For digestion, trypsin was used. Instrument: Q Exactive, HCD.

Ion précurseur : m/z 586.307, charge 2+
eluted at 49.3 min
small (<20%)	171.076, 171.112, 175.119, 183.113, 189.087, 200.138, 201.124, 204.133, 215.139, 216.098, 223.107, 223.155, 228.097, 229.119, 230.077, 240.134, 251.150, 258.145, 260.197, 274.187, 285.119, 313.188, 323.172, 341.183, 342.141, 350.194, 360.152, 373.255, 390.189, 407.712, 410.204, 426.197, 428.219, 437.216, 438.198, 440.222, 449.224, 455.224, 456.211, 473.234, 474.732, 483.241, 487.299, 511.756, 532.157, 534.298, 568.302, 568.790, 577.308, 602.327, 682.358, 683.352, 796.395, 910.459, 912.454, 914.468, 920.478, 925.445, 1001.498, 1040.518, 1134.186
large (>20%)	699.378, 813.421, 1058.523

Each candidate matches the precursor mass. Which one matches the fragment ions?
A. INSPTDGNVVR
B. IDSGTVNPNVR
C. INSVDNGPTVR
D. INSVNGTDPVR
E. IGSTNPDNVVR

Candidate E. Number of matched b and y ions: 5 for A, 4 for B, 3 for C, 3 for D and 14 for E.

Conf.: high, 99%
Peak annotations: 171.08 ST-18 internal; 171.11 b2; 175.12 y1; 189.09 ST internal; 216.10 TN internal; 230.08 DN internal; 240.13 b3-18; 258.15 b3; 274.19 y2; 313.19 NVV internal; 341.18 b4-18; 350.19 y6^2+; 360.15 GSTN internal; 373.26 y3; 426.20 PDNV internal; 449.22 y8-17^2+; 455.22 b5-18; 456.21 b5-17; 473.23 b5; 487.30 y4; 602.33 y5; 682.36 y6-17; 699.38 y6; 796.40 y7-17; 813.42 y7; 914.47 y8; 1001.50 y9; 1040.52 y10-18; 1058.52 y10